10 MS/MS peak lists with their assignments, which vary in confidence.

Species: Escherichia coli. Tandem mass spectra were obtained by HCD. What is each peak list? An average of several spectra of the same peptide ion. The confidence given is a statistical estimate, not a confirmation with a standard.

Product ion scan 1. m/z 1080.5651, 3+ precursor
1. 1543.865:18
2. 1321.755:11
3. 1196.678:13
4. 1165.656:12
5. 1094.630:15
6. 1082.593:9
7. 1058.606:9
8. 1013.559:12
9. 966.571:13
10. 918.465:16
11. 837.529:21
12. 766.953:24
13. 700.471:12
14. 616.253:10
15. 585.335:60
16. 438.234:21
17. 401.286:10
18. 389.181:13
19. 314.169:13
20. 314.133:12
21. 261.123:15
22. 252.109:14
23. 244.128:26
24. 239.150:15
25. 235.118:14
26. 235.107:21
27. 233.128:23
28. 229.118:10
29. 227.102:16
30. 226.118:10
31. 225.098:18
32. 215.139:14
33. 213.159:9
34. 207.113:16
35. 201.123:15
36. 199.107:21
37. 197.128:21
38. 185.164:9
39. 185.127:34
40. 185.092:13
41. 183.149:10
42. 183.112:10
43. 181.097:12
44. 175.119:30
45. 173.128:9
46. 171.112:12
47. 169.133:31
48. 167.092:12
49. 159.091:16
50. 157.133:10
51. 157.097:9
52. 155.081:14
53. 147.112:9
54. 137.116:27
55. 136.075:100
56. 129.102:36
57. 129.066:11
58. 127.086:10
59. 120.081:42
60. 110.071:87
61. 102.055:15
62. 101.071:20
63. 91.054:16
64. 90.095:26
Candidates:
- VRLTN[Deamidated]GFEVTSYIGGEGHNLQEHSVILIR (0.90)
Matched intensity: 38% | Bond coverage: 9 of 28 | Order taken from the database: V1-N5, G6-E8, V9-H18, N19-L20, S24-I26
Matched peaks:
m/z 136.075: imm(Y)
m/z 110.071: imm(H)
m/z 585.335: b5
m/z 120.081: b2-NH3 2+
m/z 175.119: y1
m/z 837.529: y7
m/z 101.071: imm(Q)
m/z 918.465: b8
m/z 1094.630: y9
m/z 239.150: b2-NH3
m/z 102.055: imm(E)
m/z 966.571: y8
m/z 700.471: y6
m/z 1321.755: y11
m/z 401.286: y3

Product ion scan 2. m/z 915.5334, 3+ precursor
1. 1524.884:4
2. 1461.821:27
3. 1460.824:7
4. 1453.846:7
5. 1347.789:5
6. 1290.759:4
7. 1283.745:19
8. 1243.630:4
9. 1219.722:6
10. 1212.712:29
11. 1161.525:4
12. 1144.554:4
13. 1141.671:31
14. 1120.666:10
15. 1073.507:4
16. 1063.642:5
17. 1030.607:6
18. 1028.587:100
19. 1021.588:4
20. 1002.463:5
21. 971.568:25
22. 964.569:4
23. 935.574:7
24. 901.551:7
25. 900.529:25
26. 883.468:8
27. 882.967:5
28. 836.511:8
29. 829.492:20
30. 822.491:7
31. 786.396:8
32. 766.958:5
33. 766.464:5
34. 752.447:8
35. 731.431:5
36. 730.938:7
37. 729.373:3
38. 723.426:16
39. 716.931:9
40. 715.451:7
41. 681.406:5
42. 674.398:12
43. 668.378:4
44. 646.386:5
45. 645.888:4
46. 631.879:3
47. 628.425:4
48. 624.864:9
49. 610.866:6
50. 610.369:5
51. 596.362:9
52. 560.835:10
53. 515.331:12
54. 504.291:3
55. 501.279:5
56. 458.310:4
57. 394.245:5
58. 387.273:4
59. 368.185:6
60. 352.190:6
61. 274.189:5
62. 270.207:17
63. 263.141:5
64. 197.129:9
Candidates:
- VPPAKVMVIGAGVAGLAAIGAAN[Deamidated]SLGAIVR (0.99)
Matched intensity: 28% | Bond coverage: 17 of 29 | Order taken from the database: V1-P2, P3-M7, G10-A11, A18-N23, V29-R30
Matched peaks:
m/z 723.426: b7
m/z 515.331: y5
m/z 674.398: b15 2+
m/z 560.835: b12 2+
m/z 1120.666: b12
m/z 197.129: b2
m/z 935.574: b9
m/z 822.491: b8
m/z 715.451: y7
m/z 730.938: b16 2+
m/z 1219.722: b13
m/z 610.866: b13 2+ isotope
m/z 766.958: b17 2+ isotope
m/z 731.431: b16 2+ isotope
m/z 394.245: int PPAK
m/z 610.369: b13 2+
m/z 766.464: b17 2+
m/z 646.386: b14 2+ isotope
m/z 274.189: y2
m/z 1347.789: b15
m/z 1063.642: b11
m/z 628.425: y6
m/z 387.273: y3
m/z 458.310: y4
m/z 645.888: b14 2+
m/z 1290.759: b14

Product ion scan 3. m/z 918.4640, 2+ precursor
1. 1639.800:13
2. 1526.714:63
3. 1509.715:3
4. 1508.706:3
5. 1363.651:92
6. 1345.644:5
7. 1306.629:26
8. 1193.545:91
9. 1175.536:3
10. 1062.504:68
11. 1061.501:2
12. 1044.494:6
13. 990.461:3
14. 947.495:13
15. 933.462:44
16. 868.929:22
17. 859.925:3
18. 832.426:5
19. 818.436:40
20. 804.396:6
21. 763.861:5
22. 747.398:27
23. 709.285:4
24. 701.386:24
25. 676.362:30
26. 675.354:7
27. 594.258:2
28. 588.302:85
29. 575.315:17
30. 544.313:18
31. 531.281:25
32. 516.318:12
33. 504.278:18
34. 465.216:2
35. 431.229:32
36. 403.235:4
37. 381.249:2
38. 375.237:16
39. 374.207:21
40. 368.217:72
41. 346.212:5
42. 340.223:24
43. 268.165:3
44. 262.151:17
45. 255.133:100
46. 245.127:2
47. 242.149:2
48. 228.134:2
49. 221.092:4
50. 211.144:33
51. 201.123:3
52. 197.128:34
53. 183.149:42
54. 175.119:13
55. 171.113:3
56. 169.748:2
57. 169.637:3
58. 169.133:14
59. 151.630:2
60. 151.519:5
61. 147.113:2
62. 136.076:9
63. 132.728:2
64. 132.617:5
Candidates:
- VPIYGLMEDAATAEISR (0.99)
Matched intensity: 67% | Bond coverage: 16 of 16 | Order taken from the database: none
Matched peaks:
m/z 1363.651: y13
m/z 1193.545: y11
m/z 1062.504: y10
m/z 1526.714: y14
m/z 933.462: y9
m/z 183.149: int PI-CO
m/z 818.436: y8
m/z 197.128: b2
m/z 211.144: int PI
m/z 431.229: int PIYG
m/z 676.362: y6
m/z 747.398: y7
m/z 1306.629: y12
m/z 868.929: y16 2+
m/z 374.207: int PIY
m/z 544.313: int PIYGL
m/z 504.278: y4
m/z 575.315: y5
m/z 262.151: y2
m/z 375.237: y3
m/z 169.133: a2
m/z 1639.800: y15
m/z 175.119: y1
m/z 136.076: imm(Y)
m/z 675.354: int PIYGLM
m/z 1044.494: y10-H2O
m/z 763.861: y14 2+
m/z 1345.644: y13-H2O
m/z 221.092: int YG
m/z 1175.536: y11-H2O
m/z 201.123: int IS
m/z 1509.715: y14-H2O isotope
m/z 859.925: y16-H2O 2+
m/z 171.113: int GL
m/z 1508.706: y14-H2O
m/z 245.127: y2-NH3
m/z 465.216: int YGLM

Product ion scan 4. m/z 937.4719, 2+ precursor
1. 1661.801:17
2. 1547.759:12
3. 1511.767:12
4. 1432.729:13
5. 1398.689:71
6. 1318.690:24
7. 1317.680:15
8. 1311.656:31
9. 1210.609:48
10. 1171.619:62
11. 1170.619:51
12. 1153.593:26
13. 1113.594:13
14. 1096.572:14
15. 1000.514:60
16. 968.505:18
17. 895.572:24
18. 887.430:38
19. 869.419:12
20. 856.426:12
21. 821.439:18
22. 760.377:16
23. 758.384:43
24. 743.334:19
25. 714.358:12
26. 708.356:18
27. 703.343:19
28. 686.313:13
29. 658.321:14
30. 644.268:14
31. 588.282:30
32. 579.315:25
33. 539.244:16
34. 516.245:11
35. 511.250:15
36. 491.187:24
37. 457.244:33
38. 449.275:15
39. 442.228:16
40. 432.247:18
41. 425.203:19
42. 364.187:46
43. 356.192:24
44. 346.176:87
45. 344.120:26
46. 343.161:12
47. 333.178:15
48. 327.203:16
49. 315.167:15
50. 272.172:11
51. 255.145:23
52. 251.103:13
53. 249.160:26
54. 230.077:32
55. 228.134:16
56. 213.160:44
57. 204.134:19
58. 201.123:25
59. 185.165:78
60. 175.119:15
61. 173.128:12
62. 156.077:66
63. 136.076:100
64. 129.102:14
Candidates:
- VINDN[Deamidated]FGIIEGLMTTVH (0.99)
Matched intensity: 56% | Bond coverage: 14 of 16 | Order taken from the database: V1-I2, G11-L12
Matched peaks:
m/z 346.176: int LMT
m/z 185.165: a2
m/z 156.077: y1
m/z 1171.619: y11 isotope
m/z 1000.514: y9
m/z 1170.619: y11
m/z 213.160: b2
m/z 758.384: y7
m/z 887.430: y8
m/z 457.244: y4
m/z 230.077: int ND
m/z 588.282: y5
m/z 201.123: int TV
m/z 356.192: y3
m/z 1318.690: y12 isotope
m/z 255.145: y2
m/z 425.203: b4-NH3
m/z 743.334: b7-H2O
m/z 708.356: y13-NH3 2+
m/z 1661.801: y15
m/z 442.228: b4
m/z 539.244: b5-H2O
m/z 327.203: b3
m/z 228.134: int IN
m/z 1317.680: y12
m/z 686.313: b6-H2O
m/z 1113.594: y10
m/z 1432.729: y13
m/z 869.419: y8-H2O
m/z 856.426: b8-H2O
m/z 1547.759: y14
m/z 343.161: int IND
m/z 173.128: int TV-CO

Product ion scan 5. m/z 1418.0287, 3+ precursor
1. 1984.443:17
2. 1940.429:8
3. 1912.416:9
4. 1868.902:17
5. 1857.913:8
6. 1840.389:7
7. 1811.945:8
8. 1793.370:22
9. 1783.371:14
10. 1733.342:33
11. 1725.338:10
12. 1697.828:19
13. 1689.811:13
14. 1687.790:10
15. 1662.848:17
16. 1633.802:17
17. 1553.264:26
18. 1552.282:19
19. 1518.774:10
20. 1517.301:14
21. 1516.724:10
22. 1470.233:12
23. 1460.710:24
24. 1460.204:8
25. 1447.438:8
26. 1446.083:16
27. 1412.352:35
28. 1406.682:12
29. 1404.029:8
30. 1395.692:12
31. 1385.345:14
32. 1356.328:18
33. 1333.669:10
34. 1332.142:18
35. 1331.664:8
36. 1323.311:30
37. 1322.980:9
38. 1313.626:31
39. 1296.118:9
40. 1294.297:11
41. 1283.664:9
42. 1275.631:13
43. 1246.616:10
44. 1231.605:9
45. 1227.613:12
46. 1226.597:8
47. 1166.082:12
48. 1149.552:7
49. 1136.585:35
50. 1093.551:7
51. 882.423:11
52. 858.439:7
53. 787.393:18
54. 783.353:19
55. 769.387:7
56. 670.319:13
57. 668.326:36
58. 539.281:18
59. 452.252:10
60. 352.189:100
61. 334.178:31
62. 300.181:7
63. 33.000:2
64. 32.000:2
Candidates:
- VSVSGSGNVAQYAIEKAMEFGARVITASDSSGTVVDESGFTK (0.90)
Matched intensity: 47% | Bond coverage: 20 of 41 | Order taken from the database: V1-V3, G5-V9, M18-E19, F20-I25, T26-D29, S31-V34, G39-K42
Matched peaks:
m/z 668.326: y6
m/z 1412.352: parent-NH3 3+
m/z 1733.342: y33 2+
m/z 1313.626: y13
m/z 1323.311: y39 3+ isotope
m/z 1460.710: y28 2+ isotope
m/z 1697.828: y32 2+
m/z 1552.282: y30 2+
m/z 783.353: y7
m/z 787.393: b9
m/z 539.281: y5
m/z 1633.802: y31 2+
m/z 670.319: b8-H2O
m/z 1166.082: y23 2+
m/z 1395.692: y27 2+
m/z 1470.233: b29 2+
m/z 882.423: y8
m/z 452.252: y4
m/z 1333.669: b14
m/z 1687.790: y17
m/z 1516.724: y29 2+
m/z 1296.118: y25 2+
m/z 1322.980: y39 3+
m/z 1940.429: y38 2+
m/z 1331.664: y26 2+
m/z 1226.597: y12
m/z 1460.204: y28 2+
m/z 769.387: b9-H2O
m/z 858.439: b10
m/z 1149.552: b12

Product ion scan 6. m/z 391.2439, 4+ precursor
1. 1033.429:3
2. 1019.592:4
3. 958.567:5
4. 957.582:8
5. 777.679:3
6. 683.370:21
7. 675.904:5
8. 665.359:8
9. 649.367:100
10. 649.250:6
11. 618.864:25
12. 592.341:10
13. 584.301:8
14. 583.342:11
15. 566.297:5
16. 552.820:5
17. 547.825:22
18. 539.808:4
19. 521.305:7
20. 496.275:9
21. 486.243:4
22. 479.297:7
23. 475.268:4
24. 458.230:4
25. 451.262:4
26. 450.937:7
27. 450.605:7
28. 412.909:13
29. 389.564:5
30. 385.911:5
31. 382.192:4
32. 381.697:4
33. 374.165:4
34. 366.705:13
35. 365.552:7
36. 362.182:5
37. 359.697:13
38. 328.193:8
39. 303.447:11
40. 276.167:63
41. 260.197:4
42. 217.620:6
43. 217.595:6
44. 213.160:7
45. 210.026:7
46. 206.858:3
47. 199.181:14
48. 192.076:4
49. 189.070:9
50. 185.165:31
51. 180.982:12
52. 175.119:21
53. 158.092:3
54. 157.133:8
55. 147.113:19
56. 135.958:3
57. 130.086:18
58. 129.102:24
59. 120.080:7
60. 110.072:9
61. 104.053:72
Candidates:
- VIIAAHGNSLRALVK (0.90)
Matched intensity: 29% | Bond coverage: 6 of 14 | Order taken from the database: V1-I2, G7-V14
Matched peaks:
m/z 185.165: a2
m/z 618.864: y12 2+
m/z 129.102: y1-H2O
m/z 547.825: y10 2+
m/z 147.113: y1
m/z 130.086: y1-NH3
m/z 412.909: y12 3+
m/z 583.342: y11 2+
m/z 110.072: imm(H)
m/z 957.582: y9
m/z 450.937: y13 3+ isotope
m/z 450.605: y13 3+
m/z 365.552: y10 3+
m/z 479.297: y9 2+
m/z 213.160: b2

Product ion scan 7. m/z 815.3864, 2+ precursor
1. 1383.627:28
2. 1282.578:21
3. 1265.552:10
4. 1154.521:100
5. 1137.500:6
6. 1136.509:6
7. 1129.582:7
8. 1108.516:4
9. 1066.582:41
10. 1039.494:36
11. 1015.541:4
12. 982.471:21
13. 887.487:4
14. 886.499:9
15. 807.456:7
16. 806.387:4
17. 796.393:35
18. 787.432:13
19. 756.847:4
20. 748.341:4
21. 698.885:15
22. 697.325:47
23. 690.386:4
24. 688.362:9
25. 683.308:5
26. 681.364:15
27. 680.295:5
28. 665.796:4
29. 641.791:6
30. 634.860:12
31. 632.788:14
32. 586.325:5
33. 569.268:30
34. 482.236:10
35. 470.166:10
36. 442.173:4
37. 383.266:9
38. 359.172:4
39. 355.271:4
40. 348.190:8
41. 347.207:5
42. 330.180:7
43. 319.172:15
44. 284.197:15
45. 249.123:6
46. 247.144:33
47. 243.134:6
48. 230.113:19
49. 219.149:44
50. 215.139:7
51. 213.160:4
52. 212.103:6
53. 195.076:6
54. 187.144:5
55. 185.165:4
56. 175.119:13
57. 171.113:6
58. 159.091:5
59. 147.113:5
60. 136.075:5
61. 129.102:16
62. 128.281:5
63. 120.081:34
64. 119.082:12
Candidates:
- VFTQN[Deamidated]GWVQSYGSR (0.99)
Matched intensity: 67% | Bond coverage: 11 of 13 | Order taken from the database: V1-F2, G12-S13
Matched peaks:
m/z 1154.521: y10
m/z 697.325: y6
m/z 219.149: a2
m/z 1039.494: y9
m/z 796.393: y7
m/z 120.081: imm(F)
m/z 247.144: b2
m/z 569.268: y5
m/z 1383.627: y12
m/z 1282.578: y11
m/z 982.471: y8
m/z 230.113: int TQ
m/z 319.172: y3
m/z 632.788: y11-H2O 2+
m/z 175.119: y1
m/z 482.236: y4
m/z 1265.552: y11-NH3
m/z 348.190: b3
m/z 330.180: b3-H2O
m/z 641.791: y11 2+
m/z 1137.500: y10-NH3
m/z 212.103: int TQ-H2O
m/z 249.123: int FT
m/z 1136.509: y10-H2O
m/z 680.295: y6-NH3
m/z 159.091: imm(W)
m/z 683.308: y12-H2O 2+
m/z 136.075: imm(Y)
m/z 806.387: parent-H2O 2+
m/z 756.847: y13-H2O 2+

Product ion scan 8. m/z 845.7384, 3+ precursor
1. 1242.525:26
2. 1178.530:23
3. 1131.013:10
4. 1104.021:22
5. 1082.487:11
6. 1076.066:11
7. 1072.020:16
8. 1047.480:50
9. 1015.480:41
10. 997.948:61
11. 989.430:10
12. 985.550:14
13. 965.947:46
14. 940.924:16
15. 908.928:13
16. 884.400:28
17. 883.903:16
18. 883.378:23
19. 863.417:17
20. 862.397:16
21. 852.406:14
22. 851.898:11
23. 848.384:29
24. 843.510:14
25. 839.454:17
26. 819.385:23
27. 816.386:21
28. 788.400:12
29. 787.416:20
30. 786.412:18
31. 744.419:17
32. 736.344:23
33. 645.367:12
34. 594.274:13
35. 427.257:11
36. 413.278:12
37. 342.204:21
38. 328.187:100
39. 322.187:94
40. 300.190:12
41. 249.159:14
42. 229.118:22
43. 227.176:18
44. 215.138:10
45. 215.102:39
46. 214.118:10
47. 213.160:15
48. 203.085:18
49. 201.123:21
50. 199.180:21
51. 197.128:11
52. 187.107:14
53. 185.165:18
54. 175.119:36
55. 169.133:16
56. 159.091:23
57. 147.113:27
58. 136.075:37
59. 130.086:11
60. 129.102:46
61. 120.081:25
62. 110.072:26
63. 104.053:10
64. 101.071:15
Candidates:
- VDILVN[Deamidated]NAGGGGPKPFDM[Oxidation]PMADFR (0.75)
- VDILVNN[Deamidated]AGGGGPKPFDM[Oxidation]PMADFR (0.10)
These differ only in where the modification sits.
Matched peaks, taking the likeliest candidate:
m/z 328.187: b3
m/z 322.187: y2
m/z 215.102: b2
m/z 175.119: y1
m/z 848.384: y16 2+
m/z 884.400: y17 2+ isotope
m/z 1242.525: y10
m/z 120.081: imm(F)
m/z 819.385: y7-CH4SO
m/z 883.378: y7
m/z 736.344: y6
m/z 1178.530: y10-CH4SO
m/z 816.386: y16-CH4SO 2+
m/z 342.204: int DIL
m/z 940.924: y18 2+
m/z 883.903: y17 2+
m/z 187.107: a2
m/z 852.406: y17-CH4SO 2+ isotope
m/z 908.928: y18-CH4SO 2+
m/z 300.190: a3
m/z 851.898: y17-CH4SO 2+
m/z 989.430: y19-H2O 2+
m/z 104.053: imm(M)

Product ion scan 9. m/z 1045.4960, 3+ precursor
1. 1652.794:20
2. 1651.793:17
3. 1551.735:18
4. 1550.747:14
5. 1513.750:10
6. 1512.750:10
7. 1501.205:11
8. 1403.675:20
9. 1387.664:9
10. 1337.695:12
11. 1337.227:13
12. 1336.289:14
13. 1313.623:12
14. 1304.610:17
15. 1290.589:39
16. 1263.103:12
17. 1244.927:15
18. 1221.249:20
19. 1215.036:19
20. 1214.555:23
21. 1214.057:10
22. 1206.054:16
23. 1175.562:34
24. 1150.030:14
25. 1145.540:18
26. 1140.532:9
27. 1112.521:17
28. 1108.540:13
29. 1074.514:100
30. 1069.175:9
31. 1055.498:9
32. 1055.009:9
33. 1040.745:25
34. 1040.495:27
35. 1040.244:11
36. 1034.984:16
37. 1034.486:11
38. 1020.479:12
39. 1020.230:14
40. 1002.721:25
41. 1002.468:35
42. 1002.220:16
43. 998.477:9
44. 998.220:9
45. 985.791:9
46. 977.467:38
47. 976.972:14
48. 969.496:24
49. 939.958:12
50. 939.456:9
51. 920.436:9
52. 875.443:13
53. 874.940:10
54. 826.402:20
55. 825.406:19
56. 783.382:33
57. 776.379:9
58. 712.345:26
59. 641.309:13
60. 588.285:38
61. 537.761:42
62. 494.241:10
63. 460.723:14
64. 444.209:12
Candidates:
- VASGEAGGITQHIGAYHVETENGM[Oxidation]ITFLDT (0.60)
Matched peaks:
m/z 825.406: b17 2+
m/z 875.443: b18 2+ isotope
m/z 1108.540: b12
m/z 939.958: b19 2+ isotope
m/z 444.209: b5
m/z 874.940: b18 2+
m/z 1513.750: b16 isotope
m/z 1512.750: b16
m/z 939.456: b19 2+

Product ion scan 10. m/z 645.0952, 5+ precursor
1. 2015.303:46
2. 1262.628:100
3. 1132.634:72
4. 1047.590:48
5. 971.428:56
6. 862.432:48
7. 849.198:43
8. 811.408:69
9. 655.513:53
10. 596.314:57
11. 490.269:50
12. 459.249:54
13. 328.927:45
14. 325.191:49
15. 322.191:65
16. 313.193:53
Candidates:
- VKDFVWC[Carbamidomethyl]QEEPLNQGAWYC[Carbamidomethyl]SQHHFR (0.90)
Matched intensity: 44% | Bond coverage: 6 of 24 | Order taken from the database: V1-F4, V5-Y18, S20-Q21, F24-R25
Matched peaks:
m/z 811.408: y6
m/z 322.191: y2
m/z 596.314: y4
m/z 971.428: y7
m/z 459.249: y3
m/z 490.269: b4
m/z 325.191: b3-H2O